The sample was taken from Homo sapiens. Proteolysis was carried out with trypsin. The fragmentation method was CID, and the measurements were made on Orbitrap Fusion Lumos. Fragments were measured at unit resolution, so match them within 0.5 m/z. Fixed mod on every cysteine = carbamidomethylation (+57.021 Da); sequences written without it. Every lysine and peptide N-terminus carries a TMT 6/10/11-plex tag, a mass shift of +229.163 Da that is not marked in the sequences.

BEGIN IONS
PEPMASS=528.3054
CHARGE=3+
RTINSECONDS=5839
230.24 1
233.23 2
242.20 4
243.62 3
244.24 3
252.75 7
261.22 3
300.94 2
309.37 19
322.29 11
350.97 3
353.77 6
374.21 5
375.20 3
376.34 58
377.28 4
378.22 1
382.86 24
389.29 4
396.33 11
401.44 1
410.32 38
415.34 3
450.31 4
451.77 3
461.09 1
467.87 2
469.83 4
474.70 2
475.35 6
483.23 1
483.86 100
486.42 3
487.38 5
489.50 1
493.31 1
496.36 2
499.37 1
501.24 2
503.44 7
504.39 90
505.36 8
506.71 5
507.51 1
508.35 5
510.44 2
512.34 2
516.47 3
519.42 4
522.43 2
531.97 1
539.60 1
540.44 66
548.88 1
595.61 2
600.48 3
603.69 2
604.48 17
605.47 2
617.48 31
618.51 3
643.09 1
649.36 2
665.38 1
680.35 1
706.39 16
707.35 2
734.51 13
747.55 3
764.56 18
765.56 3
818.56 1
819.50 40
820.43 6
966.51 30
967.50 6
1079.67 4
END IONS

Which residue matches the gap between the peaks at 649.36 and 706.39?
For a gap of 57.03, the match is glycine (G), with residue mass 57.02.

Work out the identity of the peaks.
mz,ion
376.34,y(1) +K
504.39,y(2) +Q
252.75,y(2)++
617.48,y(3) +L
309.37,y(3)++
764.56,y(4) +F
382.86,y(4)++
415.34,b(2) +AN
649.36,b(4) +SM[Oxidation]
706.39,b(5) +G
353.77,b(5)++
819.50,b(6) +L
410.32,b(6)++
966.51,b(7) +F
483.86,b(7)++
1079.67,b(8) +L
540.44,b(8)++
604.48,b(9)++ +Q
486.42,y(2)-H2O
487.38,y(2)-NH3
600.48,y(3)-NH3
747.55,y(4)-NH3
377.28,y(1) isotope
505.36,y(2) isotope
618.51,y(3) isotope
707.35,b(5) isotope
765.56,y(4) isotope
820.43,b(6) isotope
967.50,b(7) isotope

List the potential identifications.
ANSM[Oxidation]GLFLQK
Confidence: 0.99

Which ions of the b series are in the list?
b2, b4, b5, b6, b7, b8 and b9.